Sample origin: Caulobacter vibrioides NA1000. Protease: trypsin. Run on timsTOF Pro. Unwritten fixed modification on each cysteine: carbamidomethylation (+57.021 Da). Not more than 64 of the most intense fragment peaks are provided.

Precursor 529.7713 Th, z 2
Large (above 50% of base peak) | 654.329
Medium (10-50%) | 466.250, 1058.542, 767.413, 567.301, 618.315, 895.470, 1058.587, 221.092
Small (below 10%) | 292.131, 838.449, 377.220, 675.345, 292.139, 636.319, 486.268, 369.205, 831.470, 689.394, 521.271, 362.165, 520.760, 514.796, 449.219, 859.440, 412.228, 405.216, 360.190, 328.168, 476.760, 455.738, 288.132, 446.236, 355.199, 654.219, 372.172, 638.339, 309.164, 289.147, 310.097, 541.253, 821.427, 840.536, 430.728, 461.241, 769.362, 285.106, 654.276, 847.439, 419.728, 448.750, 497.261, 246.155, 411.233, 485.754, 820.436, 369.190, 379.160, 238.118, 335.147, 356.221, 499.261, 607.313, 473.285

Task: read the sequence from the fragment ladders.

Precursor: m/z 529.7713; charge: 2+; neutral mass: 1057.528 Da.

y ladder, read from the C-terminal end, beginning with water plus a proton (19.018):
y? 466.250: +447.232 = a gap, left open
y? 567.301: +101.051 = T
y? 654.329: +87.028 = S
y? 767.413: +113.084 = L/I
y? 838.449: +71.036 = A
y? 895.470: +57.021 = G
From the end of the y ladder to the whole peptide (MH+): 163.07 = Y

b series, read from the N-terminus, beginning at a proton (1.007):
b2 221.092: +220.085 = maybe G + Y; order not shown
b3 292.131: +71.039 = A
b4 405.216: +113.085 = L/I

So far the sequence reads YGALST<gap 447.232>, with masses in place of the unread parts. Any L could be I.

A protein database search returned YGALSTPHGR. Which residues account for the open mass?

The gap of 447.232 is PHGR, calculated 447.234.
The peptide's calculated mass is 1057.530 Da.

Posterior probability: 99%
Annotated peaks: b_2 221.09 | b_3 292.13 | internal PHG 292.14 | a_4 377.22 | b_4 405.22 | y_8^2 419.73 | y_4-NH3 449.22 | y_4 466.25 | precursor-H2O^2 520.76 | y_5 567.30 | y_6-H2O 636.32 | y_6 654.33 | y_7 767.41 | y_8-H2O 820.44 | y_8-NH3 821.43 | y_8 838.45 | y_9 895.47